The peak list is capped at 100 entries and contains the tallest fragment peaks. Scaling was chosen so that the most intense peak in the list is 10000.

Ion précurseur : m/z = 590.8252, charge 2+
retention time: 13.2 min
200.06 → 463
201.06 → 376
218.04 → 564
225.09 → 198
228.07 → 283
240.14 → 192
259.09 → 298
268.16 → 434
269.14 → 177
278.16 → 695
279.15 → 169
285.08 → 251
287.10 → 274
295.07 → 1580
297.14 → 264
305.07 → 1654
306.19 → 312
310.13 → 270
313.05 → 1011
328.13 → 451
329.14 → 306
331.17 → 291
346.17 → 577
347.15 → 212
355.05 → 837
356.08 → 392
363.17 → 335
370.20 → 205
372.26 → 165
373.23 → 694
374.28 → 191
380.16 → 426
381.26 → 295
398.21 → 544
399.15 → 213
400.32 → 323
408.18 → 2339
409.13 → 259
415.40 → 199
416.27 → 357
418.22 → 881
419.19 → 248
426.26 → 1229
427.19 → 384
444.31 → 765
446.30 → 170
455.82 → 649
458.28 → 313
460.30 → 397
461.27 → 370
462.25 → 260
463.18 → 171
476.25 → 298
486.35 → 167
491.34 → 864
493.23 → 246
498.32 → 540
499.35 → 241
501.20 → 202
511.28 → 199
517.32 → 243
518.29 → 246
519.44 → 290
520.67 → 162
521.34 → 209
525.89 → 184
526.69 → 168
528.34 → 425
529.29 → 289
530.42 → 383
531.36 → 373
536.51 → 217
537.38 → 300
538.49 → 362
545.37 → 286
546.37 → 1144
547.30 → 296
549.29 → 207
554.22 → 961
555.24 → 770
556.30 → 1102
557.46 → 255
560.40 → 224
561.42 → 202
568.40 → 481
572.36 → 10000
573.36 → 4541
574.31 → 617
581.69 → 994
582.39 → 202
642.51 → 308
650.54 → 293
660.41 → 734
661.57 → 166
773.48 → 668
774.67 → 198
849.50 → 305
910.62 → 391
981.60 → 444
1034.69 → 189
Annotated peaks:
y4 460.30
y6 +EA 660.41
y7 +I 773.48
y8 +H 910.62
y9 +A 981.60
y9++ 491.34
b2 +AQ 200.06
b4 +AH 408.18
b5 +I 521.34
b9 849.50
y10-H2O++ 546.37
a4 380.16
precursor-H2O++ 581.69
b4 M+1 409.13
y6 M+1 661.57
y7 M+1 774.67
Best hit: AQAHIEAGAK[Carbamidomethyl]K
Confidence: likely
Observed mass: 1179.636 Da

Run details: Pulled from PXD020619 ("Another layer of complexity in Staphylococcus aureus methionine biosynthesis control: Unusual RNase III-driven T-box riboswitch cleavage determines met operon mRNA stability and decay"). The sample is from Staphylococcus aureus subsp. aureus str. Newman. Enzymatic digestion was performed using trypsin. Fragmentation was done with CID. Fragment masses are of low resolution, good to about 0.5 m/z.